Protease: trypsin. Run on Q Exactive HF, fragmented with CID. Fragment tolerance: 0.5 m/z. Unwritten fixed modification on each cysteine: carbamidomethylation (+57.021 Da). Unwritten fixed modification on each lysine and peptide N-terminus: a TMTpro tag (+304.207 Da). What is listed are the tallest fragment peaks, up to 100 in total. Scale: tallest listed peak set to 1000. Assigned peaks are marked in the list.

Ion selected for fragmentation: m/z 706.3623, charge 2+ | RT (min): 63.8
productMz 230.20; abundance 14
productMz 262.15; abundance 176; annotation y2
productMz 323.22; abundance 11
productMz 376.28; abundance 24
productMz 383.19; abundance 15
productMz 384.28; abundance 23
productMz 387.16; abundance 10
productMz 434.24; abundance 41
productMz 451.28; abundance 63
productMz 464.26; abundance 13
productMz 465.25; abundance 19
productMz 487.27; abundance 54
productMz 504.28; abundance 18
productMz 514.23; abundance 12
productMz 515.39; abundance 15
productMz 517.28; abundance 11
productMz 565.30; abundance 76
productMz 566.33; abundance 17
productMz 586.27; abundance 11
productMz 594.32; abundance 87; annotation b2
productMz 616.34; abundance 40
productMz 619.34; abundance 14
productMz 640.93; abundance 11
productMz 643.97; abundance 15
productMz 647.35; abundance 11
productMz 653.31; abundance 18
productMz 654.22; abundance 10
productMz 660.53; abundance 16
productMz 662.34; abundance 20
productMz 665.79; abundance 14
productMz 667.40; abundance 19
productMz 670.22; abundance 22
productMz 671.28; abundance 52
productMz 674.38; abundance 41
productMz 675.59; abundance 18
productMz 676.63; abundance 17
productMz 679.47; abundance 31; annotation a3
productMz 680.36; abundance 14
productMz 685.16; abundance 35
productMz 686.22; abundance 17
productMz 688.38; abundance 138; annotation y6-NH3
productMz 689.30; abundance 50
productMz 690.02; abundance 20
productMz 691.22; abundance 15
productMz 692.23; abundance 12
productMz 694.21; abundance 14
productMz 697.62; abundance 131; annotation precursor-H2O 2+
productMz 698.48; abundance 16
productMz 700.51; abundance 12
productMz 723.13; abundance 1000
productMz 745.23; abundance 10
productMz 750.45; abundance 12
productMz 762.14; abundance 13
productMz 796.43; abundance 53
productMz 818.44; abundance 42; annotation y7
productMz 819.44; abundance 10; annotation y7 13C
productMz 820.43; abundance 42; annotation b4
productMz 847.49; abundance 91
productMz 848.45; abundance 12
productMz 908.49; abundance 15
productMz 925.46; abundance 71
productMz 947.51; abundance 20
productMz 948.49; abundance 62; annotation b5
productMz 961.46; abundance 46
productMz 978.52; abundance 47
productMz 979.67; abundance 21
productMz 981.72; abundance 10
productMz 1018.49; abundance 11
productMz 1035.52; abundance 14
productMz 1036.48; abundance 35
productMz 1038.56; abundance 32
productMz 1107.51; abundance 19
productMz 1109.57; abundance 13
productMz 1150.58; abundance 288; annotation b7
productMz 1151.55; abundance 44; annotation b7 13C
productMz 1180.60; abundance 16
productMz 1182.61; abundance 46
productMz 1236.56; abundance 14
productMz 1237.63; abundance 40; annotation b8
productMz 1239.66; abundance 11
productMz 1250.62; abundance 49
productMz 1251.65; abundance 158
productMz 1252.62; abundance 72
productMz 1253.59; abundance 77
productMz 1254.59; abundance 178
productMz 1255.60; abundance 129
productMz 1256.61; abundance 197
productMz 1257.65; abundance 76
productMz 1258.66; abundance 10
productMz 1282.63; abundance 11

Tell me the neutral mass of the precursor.
Take the m/z, subtract 1.00728, multiply what remains by 2, and you get 1410.710 Da.

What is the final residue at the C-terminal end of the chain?
R, arginine.

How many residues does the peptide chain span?
The peptide has 9 residues.

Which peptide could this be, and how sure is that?
CEILQSDSR
P(correct): 0.98

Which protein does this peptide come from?
Kelch-like ECH-associated protein 1 (KEAP1, Q14145), residues 288 to 296.

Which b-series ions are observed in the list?
b2, b4, b5, b7 and b8.

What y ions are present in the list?
y2 and y7.

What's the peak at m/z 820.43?
m/z 820.43 is identified as b4, representing the first 4 residues (CEIL), charge 1+.